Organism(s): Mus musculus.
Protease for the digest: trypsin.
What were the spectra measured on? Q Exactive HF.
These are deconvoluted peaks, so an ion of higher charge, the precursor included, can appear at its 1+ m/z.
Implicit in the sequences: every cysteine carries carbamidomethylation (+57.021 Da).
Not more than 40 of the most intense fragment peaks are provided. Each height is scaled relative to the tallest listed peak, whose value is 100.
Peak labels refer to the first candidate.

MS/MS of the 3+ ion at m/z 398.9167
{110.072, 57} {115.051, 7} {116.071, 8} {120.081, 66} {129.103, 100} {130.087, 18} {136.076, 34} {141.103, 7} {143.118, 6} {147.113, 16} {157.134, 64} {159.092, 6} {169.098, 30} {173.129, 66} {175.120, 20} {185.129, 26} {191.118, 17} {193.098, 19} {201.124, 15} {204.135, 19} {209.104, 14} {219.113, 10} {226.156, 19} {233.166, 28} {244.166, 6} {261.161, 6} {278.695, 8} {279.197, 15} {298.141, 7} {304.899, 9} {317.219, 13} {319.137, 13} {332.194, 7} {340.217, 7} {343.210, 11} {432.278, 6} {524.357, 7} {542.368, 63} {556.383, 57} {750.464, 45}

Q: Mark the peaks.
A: 110.072 immonium H, 120.081 immonium F, 129.103 y1-H2O, 130.087 y1-NH3, 147.113 y1, 157.134 a2, 185.129 b2, 191.118 int AF-CO, 204.135 y2, 209.104 int AH, 219.113 int AF, 226.156 int PK, 233.166 int FI-CO, 261.161 int FI, 317.219 y3, 332.194 b3, 340.217 y6²⁺, 432.278 y8²⁺, 542.368 y5, 750.464 y7

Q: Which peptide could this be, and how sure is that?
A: LAFIAHPKLGK
Confidence in the match: 99%

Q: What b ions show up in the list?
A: b2 and b3.

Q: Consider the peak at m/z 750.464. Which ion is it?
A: That peak, m/z 750.464, is y7: the last 7 residues (AHPKLGK), charge 1+.

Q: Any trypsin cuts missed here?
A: 1 found, after K8.